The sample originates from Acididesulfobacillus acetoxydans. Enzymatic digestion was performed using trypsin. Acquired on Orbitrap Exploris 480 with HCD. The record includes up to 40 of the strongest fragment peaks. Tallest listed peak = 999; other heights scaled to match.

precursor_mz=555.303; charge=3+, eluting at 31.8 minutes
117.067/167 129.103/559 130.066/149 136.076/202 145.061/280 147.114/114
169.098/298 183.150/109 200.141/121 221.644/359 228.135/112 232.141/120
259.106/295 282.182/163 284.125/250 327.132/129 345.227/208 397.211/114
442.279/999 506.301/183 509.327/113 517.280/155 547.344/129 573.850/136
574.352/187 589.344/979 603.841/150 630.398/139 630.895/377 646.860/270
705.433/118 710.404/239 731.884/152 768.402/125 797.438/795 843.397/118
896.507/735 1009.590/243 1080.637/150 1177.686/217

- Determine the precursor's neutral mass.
  1662.887 Da; that is (m/z − 1.00728) times 3.

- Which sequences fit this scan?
    SGNLDPAIVSYIMRK - almost certain

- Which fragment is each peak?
  117.07	a2+
129.10	y1-H2O+
136.08	Imm-Y
145.06	b2+
147.11	y1+
169.10	int PA
200.14	int NL-CO
228.14	int NL
259.11	b3+
282.18	int PAI
284.13	int DPA
397.21	int LDPA
547.34	y4+
589.34	y10++
646.86	y11++
710.40	y5+
797.44	y6+
896.51	y7+
1009.59	y8+
1080.64	y9+
1177.69	y10+

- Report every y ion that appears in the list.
  y1, y4, y5, y6, y7, y8, y9, y10 and y11.